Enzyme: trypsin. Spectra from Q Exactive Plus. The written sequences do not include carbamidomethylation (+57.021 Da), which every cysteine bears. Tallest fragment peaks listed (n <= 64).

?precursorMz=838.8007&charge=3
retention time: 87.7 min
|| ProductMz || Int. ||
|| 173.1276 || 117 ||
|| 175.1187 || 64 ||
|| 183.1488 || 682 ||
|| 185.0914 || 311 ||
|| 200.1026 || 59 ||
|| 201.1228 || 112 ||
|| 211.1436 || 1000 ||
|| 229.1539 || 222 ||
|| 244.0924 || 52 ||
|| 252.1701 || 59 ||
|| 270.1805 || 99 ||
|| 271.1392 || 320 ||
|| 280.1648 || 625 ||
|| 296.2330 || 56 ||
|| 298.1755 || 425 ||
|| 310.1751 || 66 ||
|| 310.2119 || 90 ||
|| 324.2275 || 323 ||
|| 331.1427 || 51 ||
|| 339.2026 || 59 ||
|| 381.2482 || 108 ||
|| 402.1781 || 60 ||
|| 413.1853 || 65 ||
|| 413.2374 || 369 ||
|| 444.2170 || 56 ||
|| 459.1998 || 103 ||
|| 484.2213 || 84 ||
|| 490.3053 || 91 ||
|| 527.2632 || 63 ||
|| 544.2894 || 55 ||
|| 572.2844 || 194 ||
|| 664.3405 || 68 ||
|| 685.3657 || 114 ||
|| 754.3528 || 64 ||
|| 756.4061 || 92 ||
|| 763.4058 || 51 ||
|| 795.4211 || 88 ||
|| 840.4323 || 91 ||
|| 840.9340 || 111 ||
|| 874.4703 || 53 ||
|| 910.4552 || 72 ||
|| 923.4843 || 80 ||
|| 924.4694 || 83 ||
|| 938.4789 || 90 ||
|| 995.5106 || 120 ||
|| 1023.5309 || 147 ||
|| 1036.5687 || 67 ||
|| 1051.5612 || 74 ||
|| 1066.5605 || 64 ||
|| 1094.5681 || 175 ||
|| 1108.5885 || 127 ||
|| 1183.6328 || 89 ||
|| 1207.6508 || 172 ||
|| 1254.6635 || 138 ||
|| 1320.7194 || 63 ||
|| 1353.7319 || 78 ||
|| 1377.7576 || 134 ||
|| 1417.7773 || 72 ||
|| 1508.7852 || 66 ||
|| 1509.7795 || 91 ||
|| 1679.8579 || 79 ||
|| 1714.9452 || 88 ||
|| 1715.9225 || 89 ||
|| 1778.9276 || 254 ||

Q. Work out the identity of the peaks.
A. 229.15 is y2, 270.18 is internal LGV, 271.14 is b3, 298.18 is y3-H2O, 310.21 is internal VPI, 331.14 is internal AQM, 402.18 is b4, 413.24 is y4, 459.20 is b5, 544.29 is a6, 572.28 is b6, 685.37 is b7, 756.41 is b8, 840.43 is b16 2+, 840.93 is b16 2+ isotope, 1679.86 is b16, 1778.93 is b17

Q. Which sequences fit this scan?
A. AAQMGILALM[+15.9949]VHEQLGVPIIPSLP
ID confidence: very strong, 99%
Likely co-fragmented peptide: IPLVAFIQSIDAVYK, charge 2, m/z 838.99; its peaks: 211.14 is b2, 310.18 is y2, 324.23 is b3, 795.42 is y7, 923.48 is y8, 1036.57 is y9, 1183.63 is y10, 1254.66 is y11, 1353.73 is y12